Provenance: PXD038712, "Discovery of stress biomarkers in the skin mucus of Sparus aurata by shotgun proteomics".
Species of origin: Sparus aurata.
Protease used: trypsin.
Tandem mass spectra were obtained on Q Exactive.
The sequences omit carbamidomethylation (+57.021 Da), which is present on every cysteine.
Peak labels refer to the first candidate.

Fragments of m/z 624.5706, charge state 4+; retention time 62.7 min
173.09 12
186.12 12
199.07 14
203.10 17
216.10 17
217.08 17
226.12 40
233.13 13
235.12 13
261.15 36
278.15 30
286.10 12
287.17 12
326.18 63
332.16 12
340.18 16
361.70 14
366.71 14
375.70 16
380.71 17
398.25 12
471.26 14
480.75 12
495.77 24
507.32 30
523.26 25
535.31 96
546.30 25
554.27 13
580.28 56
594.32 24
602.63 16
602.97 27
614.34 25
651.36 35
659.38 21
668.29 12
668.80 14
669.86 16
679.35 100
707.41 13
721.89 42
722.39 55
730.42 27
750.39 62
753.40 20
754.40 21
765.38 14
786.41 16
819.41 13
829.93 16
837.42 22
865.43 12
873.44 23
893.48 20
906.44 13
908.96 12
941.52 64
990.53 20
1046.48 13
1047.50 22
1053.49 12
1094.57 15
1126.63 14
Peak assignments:
* 679.35 = b7
* 535.31 = y9^2+
* 941.52 = y8
* 750.39 = b8
* 580.28 = b6
* 722.39 = a8
* 721.89 = y13^2+
* 261.15 = y2
* 651.36 = a7
* 614.34 = y11^2+
* 523.26 = b5
* 594.32 = y5
* 873.44 = y16^2+
* 837.42 = b9
* 217.08 = internal-SE
* 216.10 = internal-SQ
* 340.18 = b7^2+
* 829.93 = y15^2+
* 786.41 = y14^2+
* 375.70 = b8^2+
* 669.86 = y12-17^2+
* 471.26 = y8^2+
* 199.07 = internal-SE-18
* 1126.63 = y10
* 707.41 = y6
* 235.12 = internal-PH
* 819.41 = b9-18
* 906.44 = b10-18
* 186.12 = internal-GK
* 1053.49 = b11
* 287.17 = internal-TGK
* 908.96 = y17^2+
Candidate sequences: {"GPRPDGVASSESQTGKPHLSFVNK": "99%"}
Molecular formula: C107H171N33O36 | Precursor mass error: -1.3 ppm | Matched intensity: 59% | Bond coverage: 14 of 23 | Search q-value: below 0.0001 | From protein: G3BP stress granule assembly factor 2b (G3BP2, A0A671WR87) | Species: Sparus aurata | Order not fixed by the main ion series: G1-D5, S12-Q13, P17-H18, S20-V22, N23-K24